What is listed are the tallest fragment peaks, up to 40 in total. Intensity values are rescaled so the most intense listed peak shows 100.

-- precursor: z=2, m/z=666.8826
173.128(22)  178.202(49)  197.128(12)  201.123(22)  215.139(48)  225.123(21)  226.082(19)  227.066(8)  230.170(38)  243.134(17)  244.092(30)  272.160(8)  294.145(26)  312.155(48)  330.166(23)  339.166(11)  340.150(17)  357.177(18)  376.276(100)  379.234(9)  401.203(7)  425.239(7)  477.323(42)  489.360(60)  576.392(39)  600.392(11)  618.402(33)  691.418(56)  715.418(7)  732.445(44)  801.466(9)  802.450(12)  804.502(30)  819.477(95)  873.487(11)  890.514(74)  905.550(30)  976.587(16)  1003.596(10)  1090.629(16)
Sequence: ELSLASNELK[TMT6plex] - 99%
PTMs: a TMT 6/10/11-plex tag on K10 | Theoretical neutral mass: 1331.7499 Da | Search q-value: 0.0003
Fragment matches: y(1) +K[TMT6plex] = 376.276; y(2) +L = 489.360; y(3) +E = 618.402; y(4) +N = 732.445; y(5) +S = 819.477; y(6) +A = 890.514; y(7) +L = 1003.596; y(8) +S = 1090.629; b(2) +EL = 243.134; b(3) +S = 330.166; y(3)-H2O = 600.392; y(4)-NH3 = 715.418; y(5)-H2O = 801.466; y(5)-NH3 = 802.450; y(6)-NH3 = 873.487; b(2)-H2O = 225.123; b(3)-H2O = 312.155; b(4)-H2O = 425.239; a(2) = 215.139; LS-CO internal = 173.128; LS internal = 201.123; NE-H2O internal = 226.082; NE internal = 244.092; SLA internal = 272.160; NEL-H2O internal = 339.166; NEL internal = 357.177; tag ion = 230.170

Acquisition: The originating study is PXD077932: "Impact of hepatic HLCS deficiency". organism=Mus musculus. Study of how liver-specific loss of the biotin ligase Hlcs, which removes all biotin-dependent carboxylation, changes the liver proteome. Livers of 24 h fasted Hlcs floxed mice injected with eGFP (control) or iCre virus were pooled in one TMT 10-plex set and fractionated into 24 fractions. Experimental condition: run type: fraction series; material: liver; genotype: Hlcs floxed; time: 24 h fasted; tmt mix: eGFP-injected control and iCre-injected Hlcs liver knockout; fraction: 22. Protease: trypsin. For these measurements the instrument was Orbitrap Fusion Lumos and fragmentation was done by HCD.